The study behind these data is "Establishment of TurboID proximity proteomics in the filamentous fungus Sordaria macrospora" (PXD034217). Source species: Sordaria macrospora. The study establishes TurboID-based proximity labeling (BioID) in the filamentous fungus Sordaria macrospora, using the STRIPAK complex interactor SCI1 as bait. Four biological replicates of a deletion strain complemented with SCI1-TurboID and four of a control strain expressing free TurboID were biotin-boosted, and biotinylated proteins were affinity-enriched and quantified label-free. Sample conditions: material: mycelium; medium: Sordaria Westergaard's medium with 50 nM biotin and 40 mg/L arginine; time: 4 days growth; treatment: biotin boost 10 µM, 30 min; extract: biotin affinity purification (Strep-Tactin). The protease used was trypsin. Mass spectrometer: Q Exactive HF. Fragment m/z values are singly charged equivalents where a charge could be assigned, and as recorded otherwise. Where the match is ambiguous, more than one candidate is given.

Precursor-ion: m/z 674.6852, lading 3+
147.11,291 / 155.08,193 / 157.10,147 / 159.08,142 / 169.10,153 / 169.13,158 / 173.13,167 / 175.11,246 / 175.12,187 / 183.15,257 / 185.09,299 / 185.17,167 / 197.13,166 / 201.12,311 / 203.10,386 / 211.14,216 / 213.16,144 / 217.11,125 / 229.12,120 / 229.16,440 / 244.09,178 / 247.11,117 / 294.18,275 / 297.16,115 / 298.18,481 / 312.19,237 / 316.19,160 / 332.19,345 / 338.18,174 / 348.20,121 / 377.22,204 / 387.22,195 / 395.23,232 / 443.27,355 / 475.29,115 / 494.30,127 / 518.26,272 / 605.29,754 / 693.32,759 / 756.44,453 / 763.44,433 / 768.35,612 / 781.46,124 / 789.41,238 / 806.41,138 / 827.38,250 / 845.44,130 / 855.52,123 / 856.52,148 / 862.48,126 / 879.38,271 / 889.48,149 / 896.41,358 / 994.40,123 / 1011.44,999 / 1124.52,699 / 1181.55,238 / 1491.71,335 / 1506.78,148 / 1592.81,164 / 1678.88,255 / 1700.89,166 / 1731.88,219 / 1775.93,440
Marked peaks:
ion	m/z
y1	147.11
y3	332.19
y4	518.26
y5	605.29
y6	768.35
y7	896.41
y8	1011.44
y9	1124.52
b2	203.10
b3	316.19
b4	387.22
y7-NH3	879.38
y8-NH3	994.40
b2-H2O	185.09
b3-H2O	298.18
a2	175.11
int. PLT-H2O	294.18
int. PLT	312.19
Candidates:
- TTLAPLTTVIDQYSE(cam)GQK (moderate)